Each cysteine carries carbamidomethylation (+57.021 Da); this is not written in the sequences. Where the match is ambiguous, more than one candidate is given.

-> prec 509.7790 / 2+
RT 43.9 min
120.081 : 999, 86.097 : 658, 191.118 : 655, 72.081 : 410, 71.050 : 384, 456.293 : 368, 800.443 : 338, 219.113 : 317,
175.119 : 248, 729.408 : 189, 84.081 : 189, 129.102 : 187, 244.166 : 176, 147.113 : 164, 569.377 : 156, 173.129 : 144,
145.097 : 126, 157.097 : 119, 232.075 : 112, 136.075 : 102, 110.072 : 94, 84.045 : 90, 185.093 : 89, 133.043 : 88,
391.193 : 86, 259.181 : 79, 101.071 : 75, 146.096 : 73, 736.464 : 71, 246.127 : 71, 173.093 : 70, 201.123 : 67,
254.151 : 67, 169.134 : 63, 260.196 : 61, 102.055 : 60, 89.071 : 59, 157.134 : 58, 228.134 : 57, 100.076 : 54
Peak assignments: 175.119 = y(1) +R; 456.293 = y(4) +PAL; 569.377 = y(5) +L; 729.408 = y(6) +C; 800.443 = y(7) +A; 219.113 = b(2) +AF; 191.118 = a(2); 232.075 = int AC; 86.097 = Imm-L/I; 120.081 = Imm-F; 133.043 = Imm-C(cam)
Call: AFACLPALR
Chance of being right: 99%
Also possible: -
Modified residues: only the fixed ones; Formula: C46H75N13O11S; Precursor error: +0.5 ppm; Matched intensity: 55%; Bond coverage: 5 of 8; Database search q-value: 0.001; Observed mass: 1017.543 Da; Order not fixed by the main ion series: A1-F2, P6-L8

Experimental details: Sample: Canis lupus familiaris. Experimental condition: strain: adipose-derived mesenchymal stem cells; material: secretome (conditioned culture medium); health: healthy donor; medium: serum-free DMEM low glucose, 48 h; extract: TCA/deoxycholate protein precipitation, trypsin digest. Proteins were digested with trypsin. The peptides were measured on Q Exactive Plus.